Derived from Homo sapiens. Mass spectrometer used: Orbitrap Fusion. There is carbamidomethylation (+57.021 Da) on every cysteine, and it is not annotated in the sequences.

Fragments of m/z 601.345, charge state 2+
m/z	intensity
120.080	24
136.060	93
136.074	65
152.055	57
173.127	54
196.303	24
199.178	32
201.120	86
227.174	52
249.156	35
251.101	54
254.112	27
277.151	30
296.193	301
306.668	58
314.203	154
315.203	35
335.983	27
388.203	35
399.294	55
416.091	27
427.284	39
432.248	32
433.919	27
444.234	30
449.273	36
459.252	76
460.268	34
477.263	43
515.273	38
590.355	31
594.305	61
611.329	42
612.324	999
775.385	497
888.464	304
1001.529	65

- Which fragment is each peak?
  - y4+, 444.234
- y5+ +A, 515.273
- y6+ +P, 612.324
- y6++, 306.668
- y7+ +Y, 775.385
- y7++, 388.203
- y8+ +L, 888.464
- b2+ +LS, 201.120
- b3+ +I, 314.203
- b4+ +L, 427.284
- b5+ +Y, 590.355
- y6-H2O+, 594.305
- b3-H2O+, 296.193
- a2+, 173.127
- a4+, 399.294
- int IL-CO, 199.178
- int IL, 227.174
- int LY-CO, 249.156
- int LY, 277.151
- int SILY, 477.263
- immonium Y, 136.074
- b3+ isotope, 315.203

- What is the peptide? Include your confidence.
  LSILYPATTGR(+10)
Estimated probability: 99%
Runners-up: none

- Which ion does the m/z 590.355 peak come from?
  The annotation at m/z 590.355 is b5+, which stands for the first 5 residues (LSILY), charge 1+.